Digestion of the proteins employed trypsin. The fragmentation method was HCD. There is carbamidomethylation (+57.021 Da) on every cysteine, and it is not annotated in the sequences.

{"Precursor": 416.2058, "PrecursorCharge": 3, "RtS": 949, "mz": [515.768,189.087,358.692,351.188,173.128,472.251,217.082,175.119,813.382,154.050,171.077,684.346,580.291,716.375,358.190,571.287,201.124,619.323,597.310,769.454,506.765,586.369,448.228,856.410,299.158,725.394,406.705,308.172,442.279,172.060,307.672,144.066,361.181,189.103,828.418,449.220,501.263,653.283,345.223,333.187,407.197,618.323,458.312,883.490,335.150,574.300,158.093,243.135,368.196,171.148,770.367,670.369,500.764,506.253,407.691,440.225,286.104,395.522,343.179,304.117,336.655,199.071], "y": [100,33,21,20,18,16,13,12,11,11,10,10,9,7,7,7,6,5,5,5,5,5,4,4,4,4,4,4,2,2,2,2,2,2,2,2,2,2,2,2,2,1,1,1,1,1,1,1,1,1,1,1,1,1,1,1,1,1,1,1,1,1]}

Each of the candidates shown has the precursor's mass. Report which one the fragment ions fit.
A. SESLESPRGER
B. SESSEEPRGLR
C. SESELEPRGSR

Candidate A.

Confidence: 99%
Assigned peaks:
515.768 y9 2+
189.087 a2
351.188 y6 2+
173.128 int. SL-CO
472.251 y8 2+
217.082 b2
175.119 y1
813.382 y7-NH3
684.346 y6-NH3
580.291 y10 2+
571.287 y10-H2O 2+
201.124 int. SL
597.310 y5-NH3
506.765 y9-H2O 2+
299.158 y5-NH3 2+
406.705 y7-H2O 2+
307.672 y5 2+
361.181 y3
407.197 y7-NH3 2+
158.093 y1-NH3
243.135 int. LE
440.225 int. PRGE
286.104 b3-H2O
304.117 b3
199.071 b2-H2O